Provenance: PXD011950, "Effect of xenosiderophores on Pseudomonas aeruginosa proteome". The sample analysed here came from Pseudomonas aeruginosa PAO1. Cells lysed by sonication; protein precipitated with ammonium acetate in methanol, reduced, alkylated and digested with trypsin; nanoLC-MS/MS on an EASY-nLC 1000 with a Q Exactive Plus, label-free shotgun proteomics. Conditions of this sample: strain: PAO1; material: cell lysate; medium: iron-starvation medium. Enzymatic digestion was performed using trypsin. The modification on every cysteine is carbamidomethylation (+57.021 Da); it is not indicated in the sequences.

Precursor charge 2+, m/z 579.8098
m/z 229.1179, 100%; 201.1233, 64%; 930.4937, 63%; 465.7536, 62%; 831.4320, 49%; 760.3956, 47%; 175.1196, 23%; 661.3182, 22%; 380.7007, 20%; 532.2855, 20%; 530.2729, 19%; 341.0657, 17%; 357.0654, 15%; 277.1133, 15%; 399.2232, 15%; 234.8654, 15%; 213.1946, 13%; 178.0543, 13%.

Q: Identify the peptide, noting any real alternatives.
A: VEVAVEKNDR, probability 0.99

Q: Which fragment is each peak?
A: 229.1179 = b2; 201.1233 = a2; 930.4937 = y8; 465.7536 = y8(2+); 831.4320 = y7; 760.3956 = y6; 175.1196 = y1; 661.3182 = y5; 380.7007 = y6(2+); 532.2855 = y4; 530.2729 = y9(2+); 399.2232 = b4

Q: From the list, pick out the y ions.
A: y1, y4, y5, y6, y7, y8 and y9.

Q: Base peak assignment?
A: The ion b2 accounts for m/z 229.1179: the first 2 residues (VE), charge 1+.